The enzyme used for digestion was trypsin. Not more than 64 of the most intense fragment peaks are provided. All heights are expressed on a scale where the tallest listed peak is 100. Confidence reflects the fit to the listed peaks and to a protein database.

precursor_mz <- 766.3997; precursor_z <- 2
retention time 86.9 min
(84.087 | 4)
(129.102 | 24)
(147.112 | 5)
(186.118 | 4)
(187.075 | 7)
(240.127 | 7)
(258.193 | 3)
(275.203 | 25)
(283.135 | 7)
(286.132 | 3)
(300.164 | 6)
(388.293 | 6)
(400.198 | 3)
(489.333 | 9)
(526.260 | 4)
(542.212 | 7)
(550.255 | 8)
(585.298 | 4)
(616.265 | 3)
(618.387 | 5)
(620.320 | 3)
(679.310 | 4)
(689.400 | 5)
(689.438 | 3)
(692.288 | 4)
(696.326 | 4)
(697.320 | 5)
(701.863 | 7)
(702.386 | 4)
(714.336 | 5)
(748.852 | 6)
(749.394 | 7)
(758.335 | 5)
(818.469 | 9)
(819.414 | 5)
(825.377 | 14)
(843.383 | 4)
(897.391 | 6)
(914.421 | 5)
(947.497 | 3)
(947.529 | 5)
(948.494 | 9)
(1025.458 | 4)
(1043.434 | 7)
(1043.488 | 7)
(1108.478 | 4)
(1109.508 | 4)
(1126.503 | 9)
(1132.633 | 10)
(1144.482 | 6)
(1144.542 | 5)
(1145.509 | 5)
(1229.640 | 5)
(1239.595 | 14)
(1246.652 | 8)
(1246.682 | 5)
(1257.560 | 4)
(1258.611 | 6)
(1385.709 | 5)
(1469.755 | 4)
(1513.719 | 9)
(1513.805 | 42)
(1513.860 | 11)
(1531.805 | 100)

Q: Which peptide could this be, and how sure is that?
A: EGVNK[Carbamidomethyl]EEAETIKK [strong]

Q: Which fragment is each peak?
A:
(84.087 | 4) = unassigned
(129.102 | 24) = y1-H2O
(147.112 | 5) = y1
(186.118 | 4) = unassigned
(187.075 | 7) = b2
(240.127 | 7) = unassigned
(258.193 | 3) = unassigned
(275.203 | 25) = y2
(283.135 | 7) = unassigned
(286.132 | 3) = unassigned
(300.164 | 6) = unassigned
(388.293 | 6) = y3
(400.198 | 3) = unassigned
(489.333 | 9) = y4
(526.260 | 4) = unassigned
(542.212 | 7) = unassigned
(550.255 | 8) = unassigned
(585.298 | 4) = b5
(616.265 | 3) = unassigned
(618.387 | 5) = y5
(620.320 | 3) = unassigned
(679.310 | 4) = unassigned
(689.400 | 5) = unassigned
(689.438 | 3) = unassigned
(692.288 | 4) = unassigned
(696.326 | 4) = b6-H2O
(697.320 | 5) = b6-NH3
(701.863 | 7) = unassigned
(702.386 | 4) = unassigned
(714.336 | 5) = b6
(748.852 | 6) = unassigned
(749.394 | 7) = unassigned
(758.335 | 5) = unassigned
(818.469 | 9) = y7
(819.414 | 5) = unassigned
(825.377 | 14) = b7-H2O
(843.383 | 4) = b7
(897.391 | 6) = b8-NH3
(914.421 | 5) = b8
(947.497 | 3) = y8
(947.529 | 5) = unassigned
(948.494 | 9) = unassigned
(1025.458 | 4) = b9-H2O
(1043.434 | 7) = unassigned
(1043.488 | 7) = unassigned
(1108.478 | 4) = unassigned
(1109.508 | 4) = unassigned
(1126.503 | 9) = b10-H2O
(1132.633 | 10) = y9
(1144.482 | 6) = unassigned
(1144.542 | 5) = unassigned
(1145.509 | 5) = unassigned
(1229.640 | 5) = y10-NH3
(1239.595 | 14) = b11-H2O
(1246.652 | 8) = y10
(1246.682 | 5) = unassigned
(1257.560 | 4) = unassigned
(1258.611 | 6) = unassigned
(1385.709 | 5) = b12
(1469.755 | 4) = unassigned
(1513.719 | 9) = unassigned
(1513.805 | 42) = unassigned
(1513.860 | 11) = unassigned
(1531.805 | 100) = unassigned